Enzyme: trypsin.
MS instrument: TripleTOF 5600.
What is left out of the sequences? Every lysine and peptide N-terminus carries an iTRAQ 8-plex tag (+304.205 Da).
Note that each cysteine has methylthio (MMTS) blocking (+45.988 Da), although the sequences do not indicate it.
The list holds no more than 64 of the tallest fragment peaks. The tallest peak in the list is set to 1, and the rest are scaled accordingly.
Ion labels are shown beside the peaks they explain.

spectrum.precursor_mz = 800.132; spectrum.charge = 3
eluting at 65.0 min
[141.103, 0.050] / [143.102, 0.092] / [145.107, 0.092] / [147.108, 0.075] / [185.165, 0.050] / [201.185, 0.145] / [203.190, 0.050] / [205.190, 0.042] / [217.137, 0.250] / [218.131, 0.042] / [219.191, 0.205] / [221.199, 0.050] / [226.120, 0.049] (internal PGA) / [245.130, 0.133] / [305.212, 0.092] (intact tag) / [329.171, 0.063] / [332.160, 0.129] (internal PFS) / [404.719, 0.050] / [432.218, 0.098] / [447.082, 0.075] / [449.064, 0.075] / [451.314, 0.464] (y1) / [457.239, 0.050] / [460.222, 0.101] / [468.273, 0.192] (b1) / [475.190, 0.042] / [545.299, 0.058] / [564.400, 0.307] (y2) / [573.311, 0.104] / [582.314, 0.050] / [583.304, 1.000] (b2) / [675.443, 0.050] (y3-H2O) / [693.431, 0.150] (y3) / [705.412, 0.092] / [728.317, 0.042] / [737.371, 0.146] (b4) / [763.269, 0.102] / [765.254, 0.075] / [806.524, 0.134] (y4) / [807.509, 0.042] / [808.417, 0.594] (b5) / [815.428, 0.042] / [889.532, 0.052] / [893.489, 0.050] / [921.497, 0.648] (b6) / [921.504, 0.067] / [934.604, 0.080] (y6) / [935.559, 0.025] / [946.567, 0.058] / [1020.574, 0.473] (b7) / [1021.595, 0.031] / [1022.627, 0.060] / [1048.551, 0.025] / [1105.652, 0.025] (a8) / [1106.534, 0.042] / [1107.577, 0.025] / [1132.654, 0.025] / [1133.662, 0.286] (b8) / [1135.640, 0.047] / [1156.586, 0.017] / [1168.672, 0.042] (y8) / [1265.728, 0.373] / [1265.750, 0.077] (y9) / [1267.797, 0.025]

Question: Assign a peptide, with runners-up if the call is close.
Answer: YDPGALVIPFSGALELK - 0.99

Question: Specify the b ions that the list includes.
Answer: b1, b2, b4, b5, b6, b7 and b8.

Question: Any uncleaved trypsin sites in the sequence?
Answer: No missed sites.

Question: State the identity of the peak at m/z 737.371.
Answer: At m/z 737.371: b4, corresponding to the first 4 residues (YDPG), charge 1+.